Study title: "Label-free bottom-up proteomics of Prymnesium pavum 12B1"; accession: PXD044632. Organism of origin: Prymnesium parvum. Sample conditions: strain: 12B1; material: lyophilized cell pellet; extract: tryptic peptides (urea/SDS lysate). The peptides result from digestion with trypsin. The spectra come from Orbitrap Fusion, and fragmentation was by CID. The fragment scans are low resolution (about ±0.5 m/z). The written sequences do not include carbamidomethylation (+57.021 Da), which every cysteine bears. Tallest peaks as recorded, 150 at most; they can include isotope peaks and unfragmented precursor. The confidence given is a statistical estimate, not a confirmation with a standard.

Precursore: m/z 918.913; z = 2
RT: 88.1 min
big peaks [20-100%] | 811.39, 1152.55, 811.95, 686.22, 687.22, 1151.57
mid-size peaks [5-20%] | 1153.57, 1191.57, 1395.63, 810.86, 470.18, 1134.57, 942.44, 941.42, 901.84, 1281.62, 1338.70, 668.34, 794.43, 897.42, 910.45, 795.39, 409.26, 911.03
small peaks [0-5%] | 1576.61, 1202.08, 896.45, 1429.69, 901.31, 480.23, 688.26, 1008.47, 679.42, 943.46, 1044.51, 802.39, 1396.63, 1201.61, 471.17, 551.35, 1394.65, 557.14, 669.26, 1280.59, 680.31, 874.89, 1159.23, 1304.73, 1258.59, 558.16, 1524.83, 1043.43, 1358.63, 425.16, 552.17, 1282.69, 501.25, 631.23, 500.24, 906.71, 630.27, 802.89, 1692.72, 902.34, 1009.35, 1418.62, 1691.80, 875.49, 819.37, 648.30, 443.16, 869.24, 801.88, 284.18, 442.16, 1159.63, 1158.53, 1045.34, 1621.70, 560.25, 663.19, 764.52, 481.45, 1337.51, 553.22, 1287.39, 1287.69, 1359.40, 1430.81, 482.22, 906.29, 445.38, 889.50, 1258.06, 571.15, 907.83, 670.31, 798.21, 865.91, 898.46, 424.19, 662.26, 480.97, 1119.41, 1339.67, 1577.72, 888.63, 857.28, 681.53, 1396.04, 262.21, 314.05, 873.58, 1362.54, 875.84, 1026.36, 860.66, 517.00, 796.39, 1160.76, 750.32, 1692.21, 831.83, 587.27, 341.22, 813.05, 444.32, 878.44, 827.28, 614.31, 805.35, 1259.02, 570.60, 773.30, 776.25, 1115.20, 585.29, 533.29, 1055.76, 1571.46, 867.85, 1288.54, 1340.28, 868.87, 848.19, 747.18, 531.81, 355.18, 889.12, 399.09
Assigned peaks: y3 +FDK at 409.26 | y4 +A at 480.23 | y5 +A at 551.35 | y6 +Q at 679.42 | y7 +D at 794.43 | y8 +F at 941.42 | y10 +PI at 1151.57 | y11 +E at 1280.59 | y13 +GG at 1394.65 | y15^2 +PE at 810.86 | b6 at 557.14 | b7 +E at 686.22 | b9 +PI at 896.45 | b10 +F at 1043.43 | y10-17 at 1134.57 | b4-18 at 425.16 | b7-18 at 668.34 | a12 at 1258.59 | b7-18 iso1 at 669.26
Peptide: TDPEGGEPIFDQAAFDK (prob. 99%)
Modifications: none; Share of listed intensity explained: 22%; Protein match: Cation-transporting P-type ATPase N-terminal domain-containing protein (AB1Y20_012742, A0AB34IM98); Position in protein: 686-702; Species: Prymnesium parvum; Order taken from the database: T1-D2, P3-E4, P8-I9, F15-K17